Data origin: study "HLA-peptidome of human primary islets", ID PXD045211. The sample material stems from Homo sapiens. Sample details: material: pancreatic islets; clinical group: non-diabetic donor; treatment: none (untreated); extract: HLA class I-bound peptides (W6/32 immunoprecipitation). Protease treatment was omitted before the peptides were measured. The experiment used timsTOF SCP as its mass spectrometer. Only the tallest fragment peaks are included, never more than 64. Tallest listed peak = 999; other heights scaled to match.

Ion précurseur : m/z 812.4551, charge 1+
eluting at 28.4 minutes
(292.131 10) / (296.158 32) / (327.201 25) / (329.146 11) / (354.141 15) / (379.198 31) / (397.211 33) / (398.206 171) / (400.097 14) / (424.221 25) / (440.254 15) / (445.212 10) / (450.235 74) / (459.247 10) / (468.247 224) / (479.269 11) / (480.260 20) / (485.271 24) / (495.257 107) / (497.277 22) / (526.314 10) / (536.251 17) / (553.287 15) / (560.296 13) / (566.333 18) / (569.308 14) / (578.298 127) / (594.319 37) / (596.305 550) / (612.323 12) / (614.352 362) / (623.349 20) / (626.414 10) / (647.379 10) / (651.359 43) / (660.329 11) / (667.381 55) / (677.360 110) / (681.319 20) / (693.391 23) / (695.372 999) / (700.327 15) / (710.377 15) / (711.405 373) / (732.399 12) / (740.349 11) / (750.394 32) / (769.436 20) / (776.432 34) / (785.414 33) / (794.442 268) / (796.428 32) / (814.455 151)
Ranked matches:
1. TPPTAQVV (prob. 0.99)
PTMs: none; Elemental formula: C36H61N9O12; Calculated mass: 811.4440 Da; Precursor mass error: +4.7 ppm; Share of listed intensity explained: 83%; Backbone bonds with an ion: 7 of 7; From protein: F-actin-capping protein subunit alpha-1 (CAPZA1, P52907); Location: 182-189; Taxon: Homo sapiens; Measured neutral mass: 811.448 Da; Stretches of unproven order: none
Peak identities:
* 614.35 = y6+
* 711.41 = y7+
* 296.16 = b3+
* 397.21 = b4+
* 468.25 = b5+
* 596.31 = b6+
* 695.37 = b7+
* 327.20 = y3-H2O+
* 693.39 = y7-H2O+
* 379.20 = b4-H2O+
* 450.24 = b5-H2O+
* 578.30 = b6-H2O+
* 677.36 = b7-H2O+
* 440.25 = a5+
* 667.38 = a7+
* 794.44 = p-H2O+
* 398.21 = int(PTAQ)
* 495.26 = int(PPTAQ)
* 497.28 = int(PTAQV)
* 594.32 = int(PPTAQV)